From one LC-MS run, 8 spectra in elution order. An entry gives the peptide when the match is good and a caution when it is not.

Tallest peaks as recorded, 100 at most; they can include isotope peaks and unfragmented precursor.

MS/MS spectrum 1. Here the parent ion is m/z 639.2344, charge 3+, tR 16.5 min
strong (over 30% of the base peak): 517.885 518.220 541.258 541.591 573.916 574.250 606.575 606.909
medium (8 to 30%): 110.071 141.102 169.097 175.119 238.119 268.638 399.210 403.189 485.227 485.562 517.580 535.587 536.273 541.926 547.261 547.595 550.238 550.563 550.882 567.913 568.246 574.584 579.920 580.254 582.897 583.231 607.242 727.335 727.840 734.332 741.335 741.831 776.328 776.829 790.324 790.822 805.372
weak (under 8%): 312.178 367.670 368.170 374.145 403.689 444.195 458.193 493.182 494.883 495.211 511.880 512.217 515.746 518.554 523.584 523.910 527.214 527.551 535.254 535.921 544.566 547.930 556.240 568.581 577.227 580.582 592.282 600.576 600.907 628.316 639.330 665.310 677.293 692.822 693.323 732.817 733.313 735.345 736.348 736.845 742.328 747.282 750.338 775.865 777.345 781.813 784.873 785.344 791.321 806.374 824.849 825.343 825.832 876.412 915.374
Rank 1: APS[Phospho]ERS[Phospho]GPAAS[Phospho]EHSHR, probability 95%
Molecular formula: C67H109N26O34P3
From protein: Segment polarity protein dishevelled homolog DVL-3 (DVL3, Q92997)
Order not shown by the fragments: A1-P2, S3-S11
What each peak is: 606.575 p-98(3+); 606.909 p-98(3+)+i; 175.119 y1; 399.210 y3; 169.097 b2; 141.102 a2; 536.273 y4; 110.071 imm H; 403.189 y7-98(2+); 805.372 y7-98; 238.119 b3-98; 268.638 y4(2+); 734.332 y6-98; 607.242 p-98(3+)+2i; 527.214 y9-18(2+); 312.178 y2; 876.412 y8-98; 374.145 b7-98(2+); 367.670 y6-98(2+); 515.746 y10-98(2+); 747.282 b7-98; 458.193 b9-98(2+); 806.374 y7-98+i; 403.689 y7-98(2+)+i; 677.293 y12-98(2+); 368.170 y6-98(2+)+i; 915.374 b9-98; 665.310 y5

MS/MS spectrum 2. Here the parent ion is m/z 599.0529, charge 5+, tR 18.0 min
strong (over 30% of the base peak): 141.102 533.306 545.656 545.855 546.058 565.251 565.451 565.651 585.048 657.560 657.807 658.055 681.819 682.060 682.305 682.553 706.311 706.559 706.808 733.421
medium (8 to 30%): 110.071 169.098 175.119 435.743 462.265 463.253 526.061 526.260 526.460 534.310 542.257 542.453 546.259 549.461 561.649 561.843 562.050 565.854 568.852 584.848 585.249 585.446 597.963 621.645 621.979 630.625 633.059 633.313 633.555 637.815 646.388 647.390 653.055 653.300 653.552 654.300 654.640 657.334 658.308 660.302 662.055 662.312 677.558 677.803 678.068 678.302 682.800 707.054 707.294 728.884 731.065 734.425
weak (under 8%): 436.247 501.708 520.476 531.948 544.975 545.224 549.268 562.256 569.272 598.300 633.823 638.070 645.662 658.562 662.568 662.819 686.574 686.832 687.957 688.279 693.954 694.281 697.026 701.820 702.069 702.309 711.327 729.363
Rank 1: APS[Phospho]ERSGPAAS[Phospho]EHS[Phospho]HRSHHSLASSLR, probability 25% / APSERS[Phospho]GPAAS[Phospho]EHS[Phospho]HRSHHSLASSLR, probability 20% / APS[Phospho]ERSGPAAS[Phospho]EHSHRS[Phospho]HHSLASSLR, probability 10% / APSERS[Phospho]GPAAS[Phospho]EHSHRS[Phospho]HHSLASSLR, probability 10%
What each peak is for the leading candidate: 141.102 a2; 733.421 y7; 585.048 y25(5+)+i; 533.306 y5; 110.071 imm H; 646.388 y6; 435.743 y8(2+); 585.249 y25(5+)+2i; 169.098 b2; 584.848 y25(5+); 734.425 y7+i; 462.265 y4; 175.119 y1; 728.884 y13-98(2+); 534.310 y5+i; 585.446 y25(5+)+3i; 647.390 y6+i; 463.253 y12(3+); 436.247 y8(2+)+i

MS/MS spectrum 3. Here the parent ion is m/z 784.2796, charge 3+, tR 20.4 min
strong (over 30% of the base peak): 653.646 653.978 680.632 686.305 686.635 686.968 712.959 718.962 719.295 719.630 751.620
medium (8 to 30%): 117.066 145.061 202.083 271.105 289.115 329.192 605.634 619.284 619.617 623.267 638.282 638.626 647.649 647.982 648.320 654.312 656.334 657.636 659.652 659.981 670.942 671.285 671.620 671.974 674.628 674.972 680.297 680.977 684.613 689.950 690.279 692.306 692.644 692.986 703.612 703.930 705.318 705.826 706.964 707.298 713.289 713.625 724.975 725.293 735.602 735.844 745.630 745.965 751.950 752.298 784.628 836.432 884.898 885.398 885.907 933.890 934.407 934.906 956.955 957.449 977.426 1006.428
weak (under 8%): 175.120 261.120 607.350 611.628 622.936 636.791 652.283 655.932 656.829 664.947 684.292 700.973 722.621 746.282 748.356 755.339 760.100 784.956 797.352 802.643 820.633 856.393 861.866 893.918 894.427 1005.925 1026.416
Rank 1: SGGSGSES[Phospho]DHT[Phospho]TRS[Phospho]S[Phospho]LRGPR, probability 15% / SGGSGSES[Phospho]DHTT[Phospho]RS[Phospho]S[Phospho]LRGPR, probability 10% / SGGSGS[Phospho]ESDHT[Phospho]TRS[Phospho]S[Phospho]LRGPR, probability 10% / SGGSGSES[Phospho]DHT[Phospho]T[Phospho]RSS[Phospho]LRGPR, probability 10%
What each peak is for the leading candidate: 751.620 p-98(3+); 145.061 b2; 751.950 p-98(3+)+i; 202.083 b3; 705.318 y11-98(2+); 329.192 y3; 117.066 a2; 705.826 y11-98(2+)+i; 271.105 b4-18; 289.115 b4; 636.791 y10-98(2+); 261.120 a4; 175.120 y1; 748.356 y6-17

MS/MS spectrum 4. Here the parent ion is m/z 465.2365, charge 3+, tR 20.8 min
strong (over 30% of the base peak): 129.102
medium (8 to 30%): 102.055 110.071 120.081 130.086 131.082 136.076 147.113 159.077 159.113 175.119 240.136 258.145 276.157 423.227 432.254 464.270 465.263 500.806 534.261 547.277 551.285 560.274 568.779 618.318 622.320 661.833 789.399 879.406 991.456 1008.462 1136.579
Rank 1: ASVKEQEAQFEK, probability 99%
Molecular formula: C60H96N16O22
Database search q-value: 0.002
From protein: Catenin delta-1 (CTNND1, O60716)
Cleavage: one end was not made by the enzyme
Order not shown by the fragments: Q6-E7
What each peak is: 129.102 y1-18; 120.081 imm F; 102.055 imm E; 1008.462 y8; 568.779 y9(2+); 159.077 b2; 622.320 y5; 131.082 a2; 661.833 y11(2+); 423.227 y3; 147.113 y1; 534.261 y4-17; 879.406 y7; 130.086 y1-17; 618.318 y10(2+); 560.274 y9-17(2+); 551.285 y4; 276.157 y2; 240.136 b3-18; 991.456 y8-17; 1136.579 y9; 258.145 b3

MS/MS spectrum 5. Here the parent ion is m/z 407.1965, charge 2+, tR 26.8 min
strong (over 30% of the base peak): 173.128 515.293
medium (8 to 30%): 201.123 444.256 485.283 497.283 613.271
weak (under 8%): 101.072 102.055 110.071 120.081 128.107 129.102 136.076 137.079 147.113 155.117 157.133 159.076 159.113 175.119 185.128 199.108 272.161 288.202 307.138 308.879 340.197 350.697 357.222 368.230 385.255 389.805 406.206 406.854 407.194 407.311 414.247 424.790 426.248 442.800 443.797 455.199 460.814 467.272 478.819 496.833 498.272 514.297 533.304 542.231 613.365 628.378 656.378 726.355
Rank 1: SLASS[Phospho]LR, probability 95%
Molecular formula: C30H57N10O14P
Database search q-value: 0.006
Cleavage: one end was not made by the enzyme
Order not shown by the fragments: none
What each peak is: 173.128 a2; 515.293 y5-98; 201.123 b2; 444.256 y4-98; 613.271 y5; 175.119 y1; 288.202 y2; 407.194 p(2+); 628.378 y6-98; 357.222 y3-98; 542.231 y4; 272.161 b3; 157.133 int. LA-28; 185.128 int. LA; 455.199 y3; 726.355 y6; 307.138 y5(2+); 159.076 int. AS

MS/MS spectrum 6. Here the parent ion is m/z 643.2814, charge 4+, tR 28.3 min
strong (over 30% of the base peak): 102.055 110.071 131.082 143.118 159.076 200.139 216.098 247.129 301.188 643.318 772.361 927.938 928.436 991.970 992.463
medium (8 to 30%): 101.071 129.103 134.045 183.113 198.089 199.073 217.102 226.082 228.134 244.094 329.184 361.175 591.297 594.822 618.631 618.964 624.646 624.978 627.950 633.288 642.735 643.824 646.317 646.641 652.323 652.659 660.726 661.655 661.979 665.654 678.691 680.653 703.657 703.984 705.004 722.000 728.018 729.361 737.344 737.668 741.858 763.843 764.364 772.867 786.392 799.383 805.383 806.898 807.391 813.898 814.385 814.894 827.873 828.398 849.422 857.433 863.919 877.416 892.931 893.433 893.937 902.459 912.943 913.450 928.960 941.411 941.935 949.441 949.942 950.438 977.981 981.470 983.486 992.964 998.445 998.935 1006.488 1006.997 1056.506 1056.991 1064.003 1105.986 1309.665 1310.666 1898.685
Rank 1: TGGIGDS[Phospho]RPPSFHPHAGGGSQENLD, probability 40% / TGGIGDSRPPS[Phospho]FHPHAGGGSQENLD, probability 35% / TGGIGDSRPPSFHPHAGGGS[Phospho]QENLD, probability 15%
From protein: Segment polarity protein dishevelled homolog DVL-3 (DVL3, Q92997)
What each peak is for the leading candidate: 216.098 b3; 159.076 b2; 102.055 imm E; 247.129 y2; 301.188 a4; 992.463 b21-98(2+)+i; 131.082 a2; 928.436 b20-98(2+)+i; 991.970 b21-98(2+); 927.938 b20-98(2+); 110.071 imm H; 101.071 imm Q; 228.134 int. GGI; 329.184 b4; 992.964 b21-98(2+)+2i; 134.045 y1; 646.317 b13-98(2+); 361.175 y3; 198.089 b3-18; 217.102 b3+i

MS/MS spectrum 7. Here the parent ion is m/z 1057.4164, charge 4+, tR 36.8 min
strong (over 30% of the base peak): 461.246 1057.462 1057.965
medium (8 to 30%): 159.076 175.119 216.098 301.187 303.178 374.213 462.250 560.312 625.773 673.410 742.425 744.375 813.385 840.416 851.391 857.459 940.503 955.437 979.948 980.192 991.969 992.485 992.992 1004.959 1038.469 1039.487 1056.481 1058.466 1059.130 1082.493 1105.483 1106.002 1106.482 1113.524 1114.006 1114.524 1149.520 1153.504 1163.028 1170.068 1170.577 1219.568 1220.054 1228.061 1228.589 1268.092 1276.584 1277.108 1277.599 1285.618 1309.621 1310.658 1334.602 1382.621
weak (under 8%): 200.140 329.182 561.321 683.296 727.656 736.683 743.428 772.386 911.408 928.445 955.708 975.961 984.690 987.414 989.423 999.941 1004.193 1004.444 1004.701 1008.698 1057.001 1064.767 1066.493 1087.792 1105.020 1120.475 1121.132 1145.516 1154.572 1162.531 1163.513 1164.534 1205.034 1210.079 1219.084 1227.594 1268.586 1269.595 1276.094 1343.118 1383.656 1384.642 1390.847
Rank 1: TGGIGDSRPPSFHPHAGGGS[Phospho]QENLDNDT[Phospho]ET[Phospho]DS[Phospho]LVSAQR, probability 90%
Molecular formula: C160H252N52O75P4
From protein: Segment polarity protein dishevelled homolog DVL-3 (DVL3, Q92997)
Order not shown by the fragments: T1-G2, G5-R8, P9-H13, P14-H15, A16-E22, N23-T30, D31-S32
What each peak is: 461.246 y4; 560.312 y5; 216.098 b3; 374.213 y3; 175.119 y1; 1038.469 y9-98; 301.187 a4; 1105.483 b22(2+); 1309.621 b13; 462.250 y4+i; 744.375 b8; 303.178 y2; 1170.577 b24-98(2+)+i; 955.437 y8; 159.076 b2; 673.410 y6; 1113.524 b23-98(2+); 991.969 b21-98(2+); 857.459 y8-98; 742.425 y7-98; 1170.068 b24-98(2+); 1153.504 b23-18(2+); 772.386 b15(2+); 561.321 y5+i; 1154.572 b12-18; 329.182 b4; 743.428 y7-98+i

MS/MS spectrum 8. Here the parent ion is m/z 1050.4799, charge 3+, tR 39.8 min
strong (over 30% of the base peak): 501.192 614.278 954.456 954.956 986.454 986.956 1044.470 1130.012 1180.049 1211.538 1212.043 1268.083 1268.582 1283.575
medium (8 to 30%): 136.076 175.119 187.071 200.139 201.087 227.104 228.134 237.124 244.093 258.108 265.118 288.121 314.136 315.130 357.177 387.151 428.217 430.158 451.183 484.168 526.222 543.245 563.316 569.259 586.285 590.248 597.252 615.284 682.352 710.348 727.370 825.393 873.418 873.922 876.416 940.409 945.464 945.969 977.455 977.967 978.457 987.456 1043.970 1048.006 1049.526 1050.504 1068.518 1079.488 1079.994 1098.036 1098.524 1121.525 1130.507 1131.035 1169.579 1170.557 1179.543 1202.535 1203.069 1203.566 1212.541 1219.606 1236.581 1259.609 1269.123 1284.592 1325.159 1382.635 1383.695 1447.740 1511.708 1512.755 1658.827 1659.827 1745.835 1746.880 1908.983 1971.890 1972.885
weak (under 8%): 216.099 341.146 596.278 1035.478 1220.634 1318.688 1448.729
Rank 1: ADAENLIYTADPESFEVNTKDM[Oxidation]DSTLSR with an M+1 precursor, probability 99%
Molecular formula: C132H206N34O53S
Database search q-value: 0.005
From protein: Protein ECT2 (ECT2, Q9H8V3)
Order not shown by the fragments: A1-D2, P12-E13, S14-F15, N18-T19, M22-D23, S24-S27
What each peak is: 986.956 y17(2+)+i; 1212.043 y21(2+)+i; 986.454 y17(2+); 1211.538 y21(2+); 614.278 b6; 1268.582 y22(2+)+i; 954.956 y17-64(2+)+i; 954.456 y17-64(2+); 1130.012 y20(2+); 1283.575 y11; 1044.470 y18(2+)+i; 1180.049 y21-64(2+)+i; 501.192 b5; 1268.083 y22(2+); 1212.541 y21(2+)+2i; 484.168 b5-17; 597.252 b6-17; 1130.507 y20(2+)+i; 187.071 b2; 1043.970 y18(2+); 1972.885 y17+i; 228.134 int. NL; 1079.994 y19(2+)+i; 258.108 b3; 563.316 y5; 1971.890 y17; 1079.488 y19(2+); 940.409 y8; 1179.543 y21-64(2+); 387.151 b4; 987.456 y17(2+)+2i; 1511.708 y13; 315.130 int. AEN; 1382.635 y12; 586.285 a6; 451.183 int. YTAD; 1202.535 y21-18(2+); 727.370 b7; 615.284 b6+i; 873.418 y15(2+); 1745.835 y15; 136.076 imm Y; 825.393 y7; 1068.518 y9; 244.093 int. EN; 590.248 int. PESFE; 428.217 int. AENL; 430.158 int. DAEN; 265.118 int. YT; 201.087 int. AE; 200.139 int. NL-28; 710.348 b7-17; 175.119 y1; 314.136 int. PES; 977.455 y17-18(2+); 237.124 int. YT-28; 227.104 int. PE; 873.922 y15(2+)+i; 357.177 int. ENL; 288.121 int. TAD; 596.278 b6-18; 216.099 int. NT

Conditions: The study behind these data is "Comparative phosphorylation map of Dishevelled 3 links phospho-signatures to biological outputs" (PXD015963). Sample organism: Homo sapiens. Conditions of this sample: strain: HEK293T; material: cells, anti-FLAG immunoprecipitate (DVL3 gel band); genotype: FLAG-DVL3 overexpression; treatment: CK1ε co-expression; extract: TiO2 phosphopeptide enrichment. The proteins underwent trypsin digestion. The measurements used LTQ Orbitrap Elite as the mass spectrometer and HCD for fragmentation.